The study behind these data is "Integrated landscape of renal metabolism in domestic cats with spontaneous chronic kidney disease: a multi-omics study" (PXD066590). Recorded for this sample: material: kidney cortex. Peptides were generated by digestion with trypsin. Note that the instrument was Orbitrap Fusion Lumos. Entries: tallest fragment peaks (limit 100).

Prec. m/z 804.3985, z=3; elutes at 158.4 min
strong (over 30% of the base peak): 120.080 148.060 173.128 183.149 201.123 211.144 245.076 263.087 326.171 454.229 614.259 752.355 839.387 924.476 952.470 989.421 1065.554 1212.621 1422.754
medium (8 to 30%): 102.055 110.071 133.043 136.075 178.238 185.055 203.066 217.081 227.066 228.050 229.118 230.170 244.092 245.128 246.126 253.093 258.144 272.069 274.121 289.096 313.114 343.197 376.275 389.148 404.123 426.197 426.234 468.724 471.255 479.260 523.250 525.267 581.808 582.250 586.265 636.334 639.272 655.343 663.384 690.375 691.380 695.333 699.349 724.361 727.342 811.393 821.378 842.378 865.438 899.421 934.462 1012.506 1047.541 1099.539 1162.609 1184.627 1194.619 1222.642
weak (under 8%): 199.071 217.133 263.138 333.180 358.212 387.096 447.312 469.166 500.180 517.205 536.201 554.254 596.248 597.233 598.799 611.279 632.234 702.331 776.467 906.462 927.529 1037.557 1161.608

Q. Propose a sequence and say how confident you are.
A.
1) SLGLTDDHIIFPIPIDQC(+57.02)IDE | 0.99

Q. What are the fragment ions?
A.
102.055 E immonium
110.071 H immonium
120.080 F immonium
133.043 C(cam) immonium
148.060 y1
173.128 a2
201.123 b2
245.076 y2-H2O
258.144 b3
263.087 y2
326.171 internal-PID
358.212 internal-IFP
389.148 internal-C(+57.02)ID
404.123 internal-DQC(+57.02)
454.229 internal-PIDQ
469.166 internal-TDDH
479.260 internal-DHII
517.205 internal-IDQC(+57.02)
536.201 y4
614.259 internal-PIDQC(+57.02)
655.343 b12^2
702.331 b7
727.342 internal-PIDQC(+57.02)I
811.393 a8
821.378 b8-H2O
839.387 b8
924.476 a9
934.462 b9-H2O
952.470 b9
989.421 y8
1037.557 a10
1047.541 b10-H2O
1065.554 b10
1184.627 a11
1194.619 b11-H2O
1212.621 b11
1422.754 b13

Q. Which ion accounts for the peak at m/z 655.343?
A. The ion b12^2 gives the peak at m/z 655.343; it corresponds to the first 12 residues (SLGLTDDHIIFP), charge 2+.

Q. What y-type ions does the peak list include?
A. y1, y2, y4 and y8.